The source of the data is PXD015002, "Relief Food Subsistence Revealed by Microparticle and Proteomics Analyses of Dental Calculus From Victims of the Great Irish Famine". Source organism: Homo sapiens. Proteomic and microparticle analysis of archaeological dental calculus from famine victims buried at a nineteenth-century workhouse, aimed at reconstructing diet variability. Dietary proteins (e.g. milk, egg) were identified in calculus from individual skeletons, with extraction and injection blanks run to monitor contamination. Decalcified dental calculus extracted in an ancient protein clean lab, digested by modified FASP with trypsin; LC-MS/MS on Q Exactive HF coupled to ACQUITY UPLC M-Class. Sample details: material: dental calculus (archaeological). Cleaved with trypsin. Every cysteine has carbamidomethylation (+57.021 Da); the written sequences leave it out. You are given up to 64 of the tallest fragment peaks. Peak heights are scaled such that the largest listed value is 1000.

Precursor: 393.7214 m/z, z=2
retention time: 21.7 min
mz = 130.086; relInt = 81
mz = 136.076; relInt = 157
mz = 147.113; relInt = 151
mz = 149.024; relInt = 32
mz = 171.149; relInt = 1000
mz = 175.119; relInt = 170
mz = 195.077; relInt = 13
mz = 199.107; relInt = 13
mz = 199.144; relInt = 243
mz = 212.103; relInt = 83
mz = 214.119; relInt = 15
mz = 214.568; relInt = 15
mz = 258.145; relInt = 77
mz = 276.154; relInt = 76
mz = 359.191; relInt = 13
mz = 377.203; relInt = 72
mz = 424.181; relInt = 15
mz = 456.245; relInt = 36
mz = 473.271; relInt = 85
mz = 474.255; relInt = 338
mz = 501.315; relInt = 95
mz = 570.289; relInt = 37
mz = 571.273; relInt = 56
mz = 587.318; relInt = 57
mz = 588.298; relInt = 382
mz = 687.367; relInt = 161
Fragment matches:
| m/z | ion |
|---|---|
| 130.086 | y1-NH3 |
| 147.113 | y1 |
| 171.149 | a2 |
| 199.107 | int(PT) |
| 199.144 | b2 |
| 212.103 | int(NP) |
| 214.119 | int(VN) |
| 258.145 | y2-H2O |
| 276.154 | y2 |
| 359.191 | y3-H2O |
| 377.203 | y3 |
| 456.245 | y4-H2O |
| 474.255 | y4 |
| 570.289 | y5-H2O |
| 571.273 | y5-NH3 |
| 588.298 | y5 |
| 687.367 | y6 |
Sequences that fit:
1. VVNPTQ(deam)K | firm
Calculated monoisotopic mass: 785.4283 Da
Precursor mass error: -0.1 ppm